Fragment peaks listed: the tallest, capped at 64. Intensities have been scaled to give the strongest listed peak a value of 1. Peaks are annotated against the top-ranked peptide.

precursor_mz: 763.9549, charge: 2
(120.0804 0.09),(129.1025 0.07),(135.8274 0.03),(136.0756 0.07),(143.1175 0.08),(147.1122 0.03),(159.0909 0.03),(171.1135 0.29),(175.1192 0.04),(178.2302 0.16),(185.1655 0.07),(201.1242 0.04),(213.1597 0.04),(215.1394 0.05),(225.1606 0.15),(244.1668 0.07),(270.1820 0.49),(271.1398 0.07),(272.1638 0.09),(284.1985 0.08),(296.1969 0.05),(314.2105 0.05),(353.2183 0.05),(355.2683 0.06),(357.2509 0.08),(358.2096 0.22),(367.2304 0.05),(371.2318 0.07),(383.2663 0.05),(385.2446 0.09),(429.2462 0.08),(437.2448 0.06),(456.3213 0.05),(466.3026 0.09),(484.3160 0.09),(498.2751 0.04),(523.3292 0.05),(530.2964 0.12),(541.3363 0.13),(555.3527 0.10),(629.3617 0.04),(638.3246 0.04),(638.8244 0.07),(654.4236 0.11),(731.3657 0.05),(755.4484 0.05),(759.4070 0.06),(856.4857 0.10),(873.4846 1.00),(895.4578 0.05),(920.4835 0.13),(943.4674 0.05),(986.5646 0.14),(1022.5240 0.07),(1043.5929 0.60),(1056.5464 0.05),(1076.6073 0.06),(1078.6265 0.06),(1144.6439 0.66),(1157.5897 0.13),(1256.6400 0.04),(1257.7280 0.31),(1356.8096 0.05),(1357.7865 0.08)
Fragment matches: 147.1122 (y1) | 358.2096 (y3) | 429.2462 (y4) | 530.2964 (y5) | 629.3617 (y6) | 873.4846 (y8) | 437.2448 (y8^2) | 986.5646 (y9) | 1043.5929 (y10) | 1144.6439 (y11) | 1257.7280 (y12) | 1356.8096 (y13) | 171.1135 (b2) | 270.1820 (b3) | 383.2663 (b4) | 484.3160 (b5) | 541.3363 (b6) | 654.4236 (b7) | 129.1025 (y1-H2O) | 759.4070 (y7-NH3) | 466.3026 (b5-H2O) | 523.3292 (b6-H2O) | 143.1175 (a2) | 456.3213 (a5) | 755.4484 (p-NH3^2) | 185.1655 (int. VL-CO) | 201.1242 (int. VT) | 213.1597 (int. VL) | 215.1394 (int. LT) | 272.1638 (int. LTG) | 284.1985 (int. AVL) | 296.1969 (int. VLT-H2O) | 314.2105 (int. VLT) | 371.2318 (int. VLTG) | 385.2446 (int. AVLT) | 120.0804 (Imm-F)
Hits:
- VAVLTGLPFVTAPNK	very high, 99%
PTMs: none
Chemical formula: C72H119N17O19
Calculated monoisotopic mass: 1525.8868 Da
Backbone bonds with an ion: 11 of 14
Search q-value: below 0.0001
Order taken from the database: V1-A2, P8-F9, P13-N14

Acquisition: Proteins were proteolysed with trypsin. Fragmentation: HCD; instrument: Orbitrap Fusion Lumos.